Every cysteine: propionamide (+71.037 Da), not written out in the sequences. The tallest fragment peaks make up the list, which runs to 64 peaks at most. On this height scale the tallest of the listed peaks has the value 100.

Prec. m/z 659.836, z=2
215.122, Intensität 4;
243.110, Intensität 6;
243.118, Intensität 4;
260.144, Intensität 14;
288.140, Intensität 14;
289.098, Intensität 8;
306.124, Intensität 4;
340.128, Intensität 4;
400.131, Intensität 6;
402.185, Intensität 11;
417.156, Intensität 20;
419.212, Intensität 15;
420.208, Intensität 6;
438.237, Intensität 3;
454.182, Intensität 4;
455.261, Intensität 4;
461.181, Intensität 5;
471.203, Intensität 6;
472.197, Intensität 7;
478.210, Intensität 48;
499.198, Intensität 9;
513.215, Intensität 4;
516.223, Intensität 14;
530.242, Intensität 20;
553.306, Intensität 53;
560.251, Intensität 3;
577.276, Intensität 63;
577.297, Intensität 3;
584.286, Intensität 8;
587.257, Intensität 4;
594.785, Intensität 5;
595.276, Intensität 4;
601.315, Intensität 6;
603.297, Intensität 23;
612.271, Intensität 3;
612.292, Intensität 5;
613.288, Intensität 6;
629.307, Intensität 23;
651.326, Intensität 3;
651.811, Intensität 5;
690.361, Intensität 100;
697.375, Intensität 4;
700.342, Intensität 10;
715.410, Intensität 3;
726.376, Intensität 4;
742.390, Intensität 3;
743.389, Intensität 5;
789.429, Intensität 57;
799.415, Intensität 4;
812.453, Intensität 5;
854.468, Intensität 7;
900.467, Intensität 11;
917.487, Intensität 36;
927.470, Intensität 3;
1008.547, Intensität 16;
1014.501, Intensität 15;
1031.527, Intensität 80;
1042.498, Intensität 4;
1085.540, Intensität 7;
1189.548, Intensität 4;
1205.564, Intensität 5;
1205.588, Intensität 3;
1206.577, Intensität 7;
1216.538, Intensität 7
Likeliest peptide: ICNQVLVCER - almost certain
Formula: C54H95N17O17S2; Calculated mass: 1317.6533 Da; Backbone bonds with an ion: 7 of 9; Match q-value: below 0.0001; Taxon: Homo sapiens; Neutral mass: 1317.657 Da
Ion assignments:
ion	m/z
int. NQ	243.110
a2	260.144
b2	288.140
int. CN	289.098
b3	402.185
int. CNQ	417.156
int. NQVL	455.261
y3-NH3	461.181
y3	478.210
b4-NH3	513.215
int. CNQV	516.223
b4	530.242
y4-NH3	560.251
y4	577.276
y9-NH3²⁺	594.785
a5	601.315
y9²⁺	603.297
b5-NH3	612.271
b5	629.307
parent-NH3²⁺	651.326
y5	690.361
b6	742.390
y6	789.429
y7-NH3	900.467
y7	917.487
y8-NH3	1014.501
y8	1031.527
y9	1205.588

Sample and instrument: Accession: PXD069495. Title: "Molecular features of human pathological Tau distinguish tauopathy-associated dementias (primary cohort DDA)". The sample material stems from Homo sapiens. Conditions of this sample: material: cerebral cortex; clinical group: chronic traumatic encephalopathy; extract: sarkosyl-insoluble fraction. Protease for the digest: trypsin. The mass spectrometer was timsTOF Pro.